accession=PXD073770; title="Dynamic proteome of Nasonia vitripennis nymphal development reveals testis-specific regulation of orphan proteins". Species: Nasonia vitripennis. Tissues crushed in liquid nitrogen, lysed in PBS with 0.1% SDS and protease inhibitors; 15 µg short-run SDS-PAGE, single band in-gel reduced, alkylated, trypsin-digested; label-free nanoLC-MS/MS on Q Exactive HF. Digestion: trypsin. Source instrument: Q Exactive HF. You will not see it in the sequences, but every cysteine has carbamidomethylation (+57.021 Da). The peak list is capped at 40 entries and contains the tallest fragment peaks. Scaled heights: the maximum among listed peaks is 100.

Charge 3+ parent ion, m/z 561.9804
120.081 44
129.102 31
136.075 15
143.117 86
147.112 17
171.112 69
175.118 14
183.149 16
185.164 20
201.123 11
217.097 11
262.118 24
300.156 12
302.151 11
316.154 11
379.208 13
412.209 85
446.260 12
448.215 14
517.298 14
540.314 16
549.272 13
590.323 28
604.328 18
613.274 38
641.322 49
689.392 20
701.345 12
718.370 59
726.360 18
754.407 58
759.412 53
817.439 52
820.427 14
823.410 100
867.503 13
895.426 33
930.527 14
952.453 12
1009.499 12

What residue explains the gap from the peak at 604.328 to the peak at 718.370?
The difference is 114.042, which corresponds to asparagine (N), residue mass 114.043.

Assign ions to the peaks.
147.112 (y1 +K), 446.260 (y4 +GEI), 517.298 (y5 +A), 604.328 (y6 +S), 718.370 (y7 +N), 817.439 (y8 +V), 930.527 (y9 +L), 641.322 (b6), 754.407 (b7 +I), 129.102 (y1-H2O), 701.345 (y7-NH3), 300.156 (GEI internal)

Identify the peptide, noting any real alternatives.
DVKPSNILVNSAGEIK (confidence 0.99)

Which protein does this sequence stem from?
mitogen-activated protein kinase kinase (A0A7M7QRG4), residues 209 to 224 (not unique: other genes encoding it, 3).